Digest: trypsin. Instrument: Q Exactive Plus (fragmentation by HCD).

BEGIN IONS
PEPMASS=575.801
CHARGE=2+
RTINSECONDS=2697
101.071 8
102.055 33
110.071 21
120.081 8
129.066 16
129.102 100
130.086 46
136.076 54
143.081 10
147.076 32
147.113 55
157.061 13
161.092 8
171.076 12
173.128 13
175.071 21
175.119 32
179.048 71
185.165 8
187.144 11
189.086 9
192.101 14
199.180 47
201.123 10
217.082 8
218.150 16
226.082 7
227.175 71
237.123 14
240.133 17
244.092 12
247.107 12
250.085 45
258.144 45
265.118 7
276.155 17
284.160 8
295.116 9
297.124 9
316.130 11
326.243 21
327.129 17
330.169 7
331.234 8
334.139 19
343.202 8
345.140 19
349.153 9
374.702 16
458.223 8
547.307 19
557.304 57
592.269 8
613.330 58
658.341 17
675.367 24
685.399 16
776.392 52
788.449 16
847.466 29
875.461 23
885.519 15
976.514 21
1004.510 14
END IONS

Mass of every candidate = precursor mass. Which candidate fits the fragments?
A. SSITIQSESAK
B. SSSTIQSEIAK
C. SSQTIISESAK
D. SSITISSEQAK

B, namely SSSTIQSEIAK.

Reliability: 99%
Peak labels: 101.071 is Imm-Q | 102.055 is Imm-E | 129.102 is y1-H2O | 130.086 is y1-NH3 | 147.076 is a2 | 147.113 is y1 | 157.061 is b2-H2O | 175.071 is b2 | 201.123 is y2-NH3 | 218.150 is y2 | 244.092 is b3-H2O | 331.234 is y3 | 345.140 is b4-H2O | 458.223 is b5-H2O | 547.307 is y5 | 658.341 is y6-NH3 | 675.367 is y6 | 788.449 is y7